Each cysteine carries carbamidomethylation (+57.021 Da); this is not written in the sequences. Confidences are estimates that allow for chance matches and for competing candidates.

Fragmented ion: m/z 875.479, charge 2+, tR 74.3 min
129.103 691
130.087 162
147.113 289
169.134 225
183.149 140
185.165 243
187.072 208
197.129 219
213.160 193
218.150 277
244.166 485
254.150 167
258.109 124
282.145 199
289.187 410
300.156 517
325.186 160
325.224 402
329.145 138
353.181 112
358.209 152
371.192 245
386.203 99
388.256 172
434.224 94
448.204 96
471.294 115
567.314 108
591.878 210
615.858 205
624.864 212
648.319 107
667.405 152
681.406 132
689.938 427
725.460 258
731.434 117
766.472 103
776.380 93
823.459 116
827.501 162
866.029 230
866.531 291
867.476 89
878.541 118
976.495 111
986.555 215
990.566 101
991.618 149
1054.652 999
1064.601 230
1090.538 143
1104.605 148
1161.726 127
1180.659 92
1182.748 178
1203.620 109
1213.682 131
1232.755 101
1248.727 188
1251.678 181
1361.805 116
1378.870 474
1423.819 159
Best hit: IGSQLFNYGSIVINPK (90%)
Modified residues: none
From protein: Uncharacterized protein (PBR_0373, D8DY24)
Residues the ladder does not order: I1-Q4, G9-V12
Annotated peaks: y1-18 at 129.10, y2 at 244.17, y1 at 147.11, y11 at 1251.68, y1-17 at 130.09, y8 at 827.50, y3 at 358.21, y10 at 1104.61, y4 at 471.29, y9 at 990.57, b4 at 386.20
Another precursor seems to contribute: EGIAPVKPILTELVAAK/2 at m/z 875.03, with b2 at 187.07, y2 at 218.15, y3 at 289.19, b3 at 300.16, b4 at 371.19, y4 at 388.26, b6 at 567.31, y7 at 731.43, y10 at 1054.65, y11 at 1182.75, b12 at 1248.73, b13 at 1361.81, y13 at 1378.87

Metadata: The sample is from Segatella baroniae B14. Sample details: strain: B14; material: cells; medium: M2-B. The protease used was trypsin. For these measurements the instrument was Q Exactive HF and fragmentation was done by HCD.